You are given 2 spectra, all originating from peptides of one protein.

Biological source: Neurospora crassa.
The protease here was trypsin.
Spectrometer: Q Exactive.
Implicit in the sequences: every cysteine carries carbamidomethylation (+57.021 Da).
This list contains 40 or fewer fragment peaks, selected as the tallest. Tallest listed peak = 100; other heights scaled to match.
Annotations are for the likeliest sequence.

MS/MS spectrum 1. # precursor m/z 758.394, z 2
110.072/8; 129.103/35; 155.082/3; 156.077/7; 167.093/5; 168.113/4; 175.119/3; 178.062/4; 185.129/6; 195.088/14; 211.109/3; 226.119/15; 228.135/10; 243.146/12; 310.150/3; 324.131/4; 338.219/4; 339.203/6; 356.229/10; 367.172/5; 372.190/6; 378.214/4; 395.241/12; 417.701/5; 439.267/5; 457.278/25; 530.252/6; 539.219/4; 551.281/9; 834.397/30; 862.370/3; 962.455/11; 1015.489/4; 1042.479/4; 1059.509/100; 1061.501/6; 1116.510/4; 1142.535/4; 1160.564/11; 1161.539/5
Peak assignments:
155.082,int PG
175.119,y1
211.109,b2-NH3
226.119,int PGA
228.135,b2
243.146,int NK
338.219,b3-H2O
339.203,b3-NH3
356.229,b3
417.701,y8++
439.267,b4-H2O
457.278,b4
530.252,y11++
551.281,y5
834.397,y8
962.455,y10
1042.479,y11-NH3
1059.509,y11
1142.535,y12-H2O
1160.564,y12
First choice: INKTPGAPGESTTSR
Estimated confidence: 99%

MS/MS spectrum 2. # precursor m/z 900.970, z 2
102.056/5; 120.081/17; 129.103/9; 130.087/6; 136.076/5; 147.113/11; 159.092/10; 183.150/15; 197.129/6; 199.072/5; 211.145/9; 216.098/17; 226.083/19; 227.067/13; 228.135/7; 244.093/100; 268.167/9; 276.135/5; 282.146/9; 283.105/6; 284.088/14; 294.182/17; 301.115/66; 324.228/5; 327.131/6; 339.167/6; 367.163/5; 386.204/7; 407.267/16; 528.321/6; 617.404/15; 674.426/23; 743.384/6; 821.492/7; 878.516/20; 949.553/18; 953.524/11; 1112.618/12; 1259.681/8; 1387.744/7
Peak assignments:
102.056,immonium E
120.081,immonium F
129.103,y1-H2O
130.087,y1-NH3
136.076,immonium Y
147.113,y1
183.150,int PI-CO
211.145,int PI
216.098,a2
226.083,b2-H2O
227.067,b2-NH3
228.135,int GIG
244.093,b2
268.167,int GPI
276.135,int GAF
283.105,b3-H2O
284.088,b3-NH3
294.182,y2
301.115,b3
324.228,int PIL
407.267,y3
617.404,y5
674.426,y6
821.492,y7
878.516,y8
949.553,y9
1112.618,y10
1259.681,y11
1387.744,y13
First choice: NEGIGAFYAGFGPILFK
Estimated confidence: 99%

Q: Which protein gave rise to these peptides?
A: Mitochondrial phosphate carrier protein (NCU05390, Q1K8S4).

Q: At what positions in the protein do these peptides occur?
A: NEGIGAFYAGFGPILFK (175-191), INKTPGAPGESTTSR (253-267).

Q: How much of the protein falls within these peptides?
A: Of the 319 residues in the protein, the peptides cover 32, or 10%.